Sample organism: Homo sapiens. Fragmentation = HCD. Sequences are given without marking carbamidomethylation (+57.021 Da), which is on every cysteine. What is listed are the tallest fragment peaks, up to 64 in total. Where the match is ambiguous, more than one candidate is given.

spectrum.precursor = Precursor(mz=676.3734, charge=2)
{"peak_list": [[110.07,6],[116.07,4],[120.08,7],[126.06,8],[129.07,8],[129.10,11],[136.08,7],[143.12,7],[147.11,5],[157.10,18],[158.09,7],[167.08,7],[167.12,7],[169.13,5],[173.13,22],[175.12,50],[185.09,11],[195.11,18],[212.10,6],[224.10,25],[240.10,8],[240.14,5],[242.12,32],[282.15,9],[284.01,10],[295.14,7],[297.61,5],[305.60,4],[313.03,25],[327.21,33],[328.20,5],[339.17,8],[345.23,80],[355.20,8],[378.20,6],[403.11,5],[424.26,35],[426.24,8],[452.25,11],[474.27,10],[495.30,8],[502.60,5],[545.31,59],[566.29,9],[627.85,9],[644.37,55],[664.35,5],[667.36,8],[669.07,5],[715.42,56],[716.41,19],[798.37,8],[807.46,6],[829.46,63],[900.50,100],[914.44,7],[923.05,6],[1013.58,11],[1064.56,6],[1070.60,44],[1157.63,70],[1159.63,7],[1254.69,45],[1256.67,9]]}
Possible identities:
- PPSGLANAVAEGIR (very high)
Precursor mass error: +4.9 ppm
Explained intensity: 73%
Organism: Homo sapiens
Observed mass: 1350.732 Da
Annotation: 900.50 y9, 345.23 y3, 1157.63 y12, 829.46 y8, 545.31 y5, 715.42 y7, 644.37 y6, 175.12 y1, 1254.69 y13, 1070.60 y11, 424.26 a5, 242.12 internal-PSG, 224.10 internal-PSG-H2O, 157.10 internal-PS-CO, 195.11 b2, 452.25 b5, 185.09 internal-PS, 1013.58 y10, 474.27 y4, 627.85 y13^2+, 282.15 b3, 355.20 internal-PSGL, 339.17 b4, 167.08 internal-PS-H2O, 167.12 a2, 158.09 y1-NH3, 1159.63 b13-H2O, 328.20 y3-NH3